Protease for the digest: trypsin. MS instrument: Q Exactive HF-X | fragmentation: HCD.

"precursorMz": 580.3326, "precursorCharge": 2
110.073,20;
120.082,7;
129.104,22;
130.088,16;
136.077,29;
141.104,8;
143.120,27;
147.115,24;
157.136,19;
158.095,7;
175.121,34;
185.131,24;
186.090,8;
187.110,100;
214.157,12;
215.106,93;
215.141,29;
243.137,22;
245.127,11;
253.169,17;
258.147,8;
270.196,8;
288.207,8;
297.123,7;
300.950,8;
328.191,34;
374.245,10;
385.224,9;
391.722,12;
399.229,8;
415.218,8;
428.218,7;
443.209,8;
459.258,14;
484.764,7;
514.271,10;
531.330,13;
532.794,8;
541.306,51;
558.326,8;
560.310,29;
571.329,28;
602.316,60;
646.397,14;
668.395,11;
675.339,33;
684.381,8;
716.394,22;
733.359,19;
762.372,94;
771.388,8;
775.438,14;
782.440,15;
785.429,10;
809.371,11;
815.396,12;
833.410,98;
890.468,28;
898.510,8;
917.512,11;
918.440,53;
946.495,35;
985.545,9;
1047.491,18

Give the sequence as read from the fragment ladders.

At charge 2+, a precursor m/z of 580.3326 gives a neutral mass of 1158.651 Da.

Starting from water plus a proton (19.018), the y series reads from the C-terminus:
y1 175.121: +156.103 = R
y ion 646.397: +471.276 = a gap of unknown composition
y ion 775.438: +129.041 = E
y ion 890.468: +115.030 = D
Beyond the last y ion, up to the whole peptide (MH+): 269.19 = possibly L/I + R

For the b series, read from the N-terminus and start from a proton (1.007):
b2 270.196: +269.189 = possibly L/I + R
b3 385.224: +115.028 = D
b4 514.271: +129.047 = E
b6 684.381: +170.110 = possibly A + V, or G + L/I
b7 785.429: +101.048 = T
b8 898.510: +113.081 = L/I
b9 985.545: +87.035 = S
MH+ - H2O - last b ion: 156.10 = R

The steps fix (269.189 Da)DE(170.110 Da)TLSR, where a mass stands for residues that they leave open. L stands for leucine or isoleucine, which have the same mass.

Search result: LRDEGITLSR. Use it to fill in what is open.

LR accounts for the 269.189 gap (calc. 269.185).
GI accounts for the 170.110 gap (calc. 170.106).
Calculated mass 1158.636 Da; observed 1158.651 Da.

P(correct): 99%
Fragment annotation:
158.095  y(1)-NH3
175.121  y(1)
245.127  y(2)-NH3
253.169  b(2)-NH3
270.196  b(2)
385.224  b(3)
459.258  y(4)-NH3
484.764  b(9)-NH3++
514.271  b(4)
571.329  precursor-H2O++
646.397  y(6)
684.381  b(6)
775.438  y(7)
785.429  b(7)
890.468  y(8)
898.510  b(8)
985.545  b(9)